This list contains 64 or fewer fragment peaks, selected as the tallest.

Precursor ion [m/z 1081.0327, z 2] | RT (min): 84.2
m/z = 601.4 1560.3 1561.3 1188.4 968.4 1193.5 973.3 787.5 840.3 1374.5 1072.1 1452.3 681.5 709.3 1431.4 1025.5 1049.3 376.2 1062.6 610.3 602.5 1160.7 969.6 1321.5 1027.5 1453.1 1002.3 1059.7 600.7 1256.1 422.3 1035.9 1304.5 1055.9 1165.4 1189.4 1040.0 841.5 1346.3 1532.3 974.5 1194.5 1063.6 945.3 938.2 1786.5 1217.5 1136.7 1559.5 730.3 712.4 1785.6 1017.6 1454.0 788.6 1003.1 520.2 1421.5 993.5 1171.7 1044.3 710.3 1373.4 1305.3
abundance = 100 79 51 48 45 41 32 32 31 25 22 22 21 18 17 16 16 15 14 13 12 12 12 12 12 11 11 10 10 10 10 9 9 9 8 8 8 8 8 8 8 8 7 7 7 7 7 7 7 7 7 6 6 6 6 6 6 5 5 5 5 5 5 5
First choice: [TMT6plex]-GYC[Carbamidomethyl]VMQGYWGEPQK[TMT6plex]
Reliability: very strong
Alternative assignments: none
Calculated monoisotopic mass: 2160.0538 Da
Precursor error: -1.4 ppm
Share of listed intensity explained: 58%
Measured neutral mass: 2160.051 Da
Fragment ions:
m/z 376.2: y1+
m/z 422.3: a2+
m/z 601.4: y3+
m/z 602.5: y3+ isotope
m/z 610.3: b3+
m/z 709.3: b4+
m/z 710.3: b4+ isotope
m/z 712.4: y4-H2O+
m/z 730.3: y4+
m/z 787.5: y5+
m/z 788.6: y5+ isotope
m/z 840.3: b5+
m/z 841.5: b5+ isotope
m/z 938.2: y13++
m/z 968.4: b6+
m/z 973.3: y6+
m/z 974.5: y6+ isotope
m/z 1025.5: b7+
m/z 1072.1: precursor-H2O++
m/z 1136.7: y7+
m/z 1188.4: b8+
m/z 1189.4: b8+ isotope
m/z 1193.5: y8+
m/z 1194.5: y8+ isotope
m/z 1304.5: y9-NH3+
m/z 1321.5: y9+
m/z 1374.5: b9+
m/z 1431.4: b10+
m/z 1785.6: b13+
m/z 1786.5: b13+ isotope

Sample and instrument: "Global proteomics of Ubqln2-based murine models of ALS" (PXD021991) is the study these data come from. Species listed for the study: Homo sapiens and Mus musculus. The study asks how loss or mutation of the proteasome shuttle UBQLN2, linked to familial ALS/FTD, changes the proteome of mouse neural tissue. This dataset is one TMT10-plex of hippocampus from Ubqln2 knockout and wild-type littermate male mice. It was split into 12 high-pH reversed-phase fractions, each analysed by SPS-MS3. The sample: material: hippocampus; tmt channels: Ubqln2 knockout and wild type littermates mixed; method: TMT10-plex SPS-MS3, Orbitrap Fusion; fraction: 1. Proteolysis was carried out with trypsin. Fragmented by CID. Fragment m/z values are accurate only to about 0.5.